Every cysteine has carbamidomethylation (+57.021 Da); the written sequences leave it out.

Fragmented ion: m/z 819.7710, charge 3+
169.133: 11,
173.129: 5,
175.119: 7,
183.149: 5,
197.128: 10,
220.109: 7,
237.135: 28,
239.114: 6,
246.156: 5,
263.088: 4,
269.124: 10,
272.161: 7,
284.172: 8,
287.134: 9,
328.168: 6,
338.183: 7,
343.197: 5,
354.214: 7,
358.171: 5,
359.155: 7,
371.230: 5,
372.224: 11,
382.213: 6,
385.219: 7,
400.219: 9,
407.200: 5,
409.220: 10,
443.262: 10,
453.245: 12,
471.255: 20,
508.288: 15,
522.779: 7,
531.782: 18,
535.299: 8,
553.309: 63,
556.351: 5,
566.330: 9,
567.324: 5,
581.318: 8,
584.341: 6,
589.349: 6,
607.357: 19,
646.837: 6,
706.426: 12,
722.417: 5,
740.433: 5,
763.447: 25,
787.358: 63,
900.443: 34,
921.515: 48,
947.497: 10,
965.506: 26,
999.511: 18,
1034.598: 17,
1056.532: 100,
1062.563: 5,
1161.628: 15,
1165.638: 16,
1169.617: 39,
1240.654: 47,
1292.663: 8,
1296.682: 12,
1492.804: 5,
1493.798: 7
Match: VHTAVVVGSDPVMMLTGPIPATHK (high, 99%)
Chemical formula: C109H181N29O31S2
Mass error: -0.3 ppm
Bond coverage: 16 of 23
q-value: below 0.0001
Taxon: Frankia alni
Precursor neutral mass: 2456.291 Da
Stretches of unproven order: V1-H2, S9-D10, T16-I19, P20-A21, H23-K24
Labelled peaks:
m/z 553.309: y5
m/z 921.515: y9
m/z 237.135: b2
m/z 965.506: b10
m/z 763.447: b8
m/z 607.357: b6
m/z 531.782: b11++
m/z 1034.598: y10
m/z 1165.638: y11
m/z 1161.628: b12
m/z 508.288: b5
m/z 706.426: b7
m/z 1296.682: y12
m/z 169.133: internal-PV-CO
m/z 947.497: b10-H2O
m/z 409.220: b4
m/z 197.128: internal-PV
m/z 284.172: y2
m/z 1292.663: b13
m/z 535.299: y5-H2O
m/z 581.318: b12++
m/z 272.161: internal-TAV
m/z 338.183: b3
m/z 522.779: b11-H2O++
m/z 1493.798: y14 13C
m/z 385.219: y3
m/z 359.155: internal-VGSD
m/z 328.168: internal-PVM
m/z 646.837: b13++
m/z 239.114: internal-HT
m/z 589.349: b6-H2O
m/z 371.230: internal-TAVV
m/z 1492.804: y14
m/z 1062.563: b11
m/z 343.197: internal-VVGS
m/z 263.088: internal-MM

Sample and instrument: Sample species: Frankia alni ACN14a. Conditions of this sample: strain: ACN14a. Cleaved with trypsin. Which instrument? Q Exactive.